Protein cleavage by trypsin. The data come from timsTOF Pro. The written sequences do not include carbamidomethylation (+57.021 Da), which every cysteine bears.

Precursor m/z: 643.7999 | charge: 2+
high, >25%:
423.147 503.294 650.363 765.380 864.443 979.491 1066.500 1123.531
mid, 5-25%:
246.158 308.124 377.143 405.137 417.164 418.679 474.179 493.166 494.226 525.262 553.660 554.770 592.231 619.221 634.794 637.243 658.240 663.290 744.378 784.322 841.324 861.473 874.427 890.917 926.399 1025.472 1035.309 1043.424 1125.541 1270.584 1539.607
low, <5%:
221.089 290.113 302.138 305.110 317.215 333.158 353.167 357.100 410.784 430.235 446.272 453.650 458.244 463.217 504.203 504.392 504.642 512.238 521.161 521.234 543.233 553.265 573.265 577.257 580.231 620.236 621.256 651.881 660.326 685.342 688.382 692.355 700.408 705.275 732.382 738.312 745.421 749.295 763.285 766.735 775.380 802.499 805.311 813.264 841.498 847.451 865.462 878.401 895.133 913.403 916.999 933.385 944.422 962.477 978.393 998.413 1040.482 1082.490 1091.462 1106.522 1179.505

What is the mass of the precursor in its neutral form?
The value is 1285.585 Da, the product of (m/z − 1.00728) and 2.

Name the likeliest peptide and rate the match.
1. YGSDVDFGSLAR 0.99

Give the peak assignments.
b2 = 221.089; y2 = 246.158; b3-H2O = 290.113; b3 = 308.124; b4-H2O = 405.137; b4 = 423.147; y4 = 446.272; y5 = 503.294; b5-H2O = 504.203; y11-H2O++ = 553.265; b6-H2O = 619.221; p-H2O++ = 634.794; b6 = 637.243; y6 = 650.363; y7 = 765.380; b7 = 784.322; b8 = 841.324; y8 = 864.443; y9-NH3 = 962.477; y9 = 979.491; y10 = 1066.500; y11-NH3 = 1106.522; y11 = 1123.531

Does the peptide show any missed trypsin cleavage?
Zero.